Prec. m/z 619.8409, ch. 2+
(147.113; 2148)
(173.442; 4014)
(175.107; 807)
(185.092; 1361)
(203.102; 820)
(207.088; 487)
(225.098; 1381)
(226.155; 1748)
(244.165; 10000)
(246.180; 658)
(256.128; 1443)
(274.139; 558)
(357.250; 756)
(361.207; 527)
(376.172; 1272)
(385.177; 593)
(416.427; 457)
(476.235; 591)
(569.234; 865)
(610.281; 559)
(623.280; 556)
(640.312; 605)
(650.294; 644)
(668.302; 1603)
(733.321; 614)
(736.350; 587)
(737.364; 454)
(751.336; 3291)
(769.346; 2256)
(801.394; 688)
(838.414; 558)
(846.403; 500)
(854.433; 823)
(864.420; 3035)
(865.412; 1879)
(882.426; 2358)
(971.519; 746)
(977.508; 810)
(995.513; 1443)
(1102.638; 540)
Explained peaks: y1 +K 147.113 | y2 +P 244.165 | y3 +I 357.250 | b2 +HS 225.098 | b5 +TEN 569.234 | b6 +V 668.302 | b7 +T 769.346 | b7++ 385.177 | b8 +I 882.426 | b9 +I 995.513 | y2-H2O 226.155 | b2-H2O 207.088 | b6-H2O 650.294 | b7-H2O 751.336 | b7-H2O++ 376.172 | b8-H2O 864.420 | b8-NH3 865.412 | b9-H2O 977.508 | a8 854.433
Candidate: HSTENVTIIPK
Estimated probability: 0.99
Error: +0.5 ppm | Intensity explained: 68% | Cleavages seen: 7 of 10 | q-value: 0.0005 | Species: Clostridioides difficile | Neutral mass: 1237.667 Da

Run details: The origin of the sample is Clostridioides difficile 630. Sample conditions: strain: 630; material: cell lysate; extract: RNA-bait pull-down eluate (streptavidin beads). The proteins underwent trypsin digestion. Spectra were recorded on Orbitrap Fusion using HCD fragmentation.